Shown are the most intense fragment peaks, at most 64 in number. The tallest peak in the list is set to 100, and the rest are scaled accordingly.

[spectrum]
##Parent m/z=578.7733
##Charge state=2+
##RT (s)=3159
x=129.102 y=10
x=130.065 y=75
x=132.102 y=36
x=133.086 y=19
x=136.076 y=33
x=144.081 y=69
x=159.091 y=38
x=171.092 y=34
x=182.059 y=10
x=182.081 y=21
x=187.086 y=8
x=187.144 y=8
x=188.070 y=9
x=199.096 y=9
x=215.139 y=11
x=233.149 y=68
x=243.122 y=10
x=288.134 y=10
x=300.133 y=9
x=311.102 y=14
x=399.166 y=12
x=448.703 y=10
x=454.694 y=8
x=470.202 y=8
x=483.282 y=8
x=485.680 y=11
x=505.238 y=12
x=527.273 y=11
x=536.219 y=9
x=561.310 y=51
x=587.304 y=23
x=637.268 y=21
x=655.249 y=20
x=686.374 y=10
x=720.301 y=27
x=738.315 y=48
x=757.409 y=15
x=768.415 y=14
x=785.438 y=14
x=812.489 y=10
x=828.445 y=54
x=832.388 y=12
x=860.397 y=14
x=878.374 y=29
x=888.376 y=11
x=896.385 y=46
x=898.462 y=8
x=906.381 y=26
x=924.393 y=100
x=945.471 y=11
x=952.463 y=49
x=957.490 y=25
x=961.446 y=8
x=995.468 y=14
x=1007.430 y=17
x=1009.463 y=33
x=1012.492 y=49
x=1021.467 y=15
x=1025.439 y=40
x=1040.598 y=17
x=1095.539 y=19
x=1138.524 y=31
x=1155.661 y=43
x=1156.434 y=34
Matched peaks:
132.102 y1
159.091 imm(W)
215.139 y2-H2O
233.149 y2
536.219 b4
637.268 b5
720.301 b6-H2O
738.315 b6
860.397 b7-CH4SO
906.381 b7-H2O
924.393 b7
961.446 b8-CH4SO
1007.430 b8-H2O
1025.439 b8
What it could be:
* KEM[Oxidation]MTTWTL: tentative, 50%
* KEMM[Oxidation]TTWTL: tentative, 45%
Protein match: Endoplasmic reticulum aminopeptidase 2 (ERAP2, Q6P179)
Residues: 535-543
Protein's organism: Homo sapiens
Neutral mass: 1155.532 Da

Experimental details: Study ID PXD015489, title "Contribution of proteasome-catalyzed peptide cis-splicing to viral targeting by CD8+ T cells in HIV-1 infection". Sample species: Homo sapiens. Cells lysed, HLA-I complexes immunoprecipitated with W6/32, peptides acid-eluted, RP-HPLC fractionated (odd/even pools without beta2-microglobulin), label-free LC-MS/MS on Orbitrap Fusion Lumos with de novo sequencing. Experimental condition: strain: C8166; material: T cell line cells; treatment: HIV-1 IIIB infection; extract: HLA class I-bound peptides (W6/32 immunoprecipitation). The peptides were measured without protease digestion. Acquisition was done on Orbitrap Fusion Lumos.